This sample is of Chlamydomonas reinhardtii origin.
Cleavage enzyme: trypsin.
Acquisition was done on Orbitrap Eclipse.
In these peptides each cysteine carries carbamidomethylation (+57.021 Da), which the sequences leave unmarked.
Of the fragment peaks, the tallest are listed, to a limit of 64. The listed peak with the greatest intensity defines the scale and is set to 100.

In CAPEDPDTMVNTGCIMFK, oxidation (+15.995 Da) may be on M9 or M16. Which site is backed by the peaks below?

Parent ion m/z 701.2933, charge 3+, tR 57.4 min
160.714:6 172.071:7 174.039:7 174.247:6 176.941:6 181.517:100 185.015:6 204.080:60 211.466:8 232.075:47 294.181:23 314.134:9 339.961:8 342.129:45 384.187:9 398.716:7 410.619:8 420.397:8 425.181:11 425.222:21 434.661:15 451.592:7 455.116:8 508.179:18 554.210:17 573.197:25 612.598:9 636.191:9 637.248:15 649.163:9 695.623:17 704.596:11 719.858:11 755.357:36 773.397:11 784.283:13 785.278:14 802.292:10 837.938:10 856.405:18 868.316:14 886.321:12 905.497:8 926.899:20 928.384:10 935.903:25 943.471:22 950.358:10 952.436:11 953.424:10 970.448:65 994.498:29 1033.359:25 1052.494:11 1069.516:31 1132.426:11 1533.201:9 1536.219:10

The answer is M9, corresponding to CAPEDPDTM[Oxidation]VNTGCIMFK. For y6 at 755.357, y8 at 970.448 and y9 at 1069.516, M9 gives a match and placement on M16 gives none.

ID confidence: almost certain, 99%
Marked peaks: 294.181 = y2 | 425.222 = y3 | 755.357 = y6 | 856.405 = y7 | 970.448 = y8 | 1069.516 = y9 | 935.903 = y16(2+) | 232.075 = b2 | 573.197 = b5 | 785.278 = b7 | 886.321 = b8 | 1033.359 = b9 | 1132.426 = b10 | 952.436 = y8-H2O | 953.424 = y8-NH3 | 1052.494 = y9-NH3 | 926.899 = y16-H2O(2+) | 868.316 = b8-H2O | 204.080 = a2 | 695.623 = p-NH3(3+) | 314.134 = int(PDT) | 342.129 = int(PED) | 554.210 = int(PEDPD)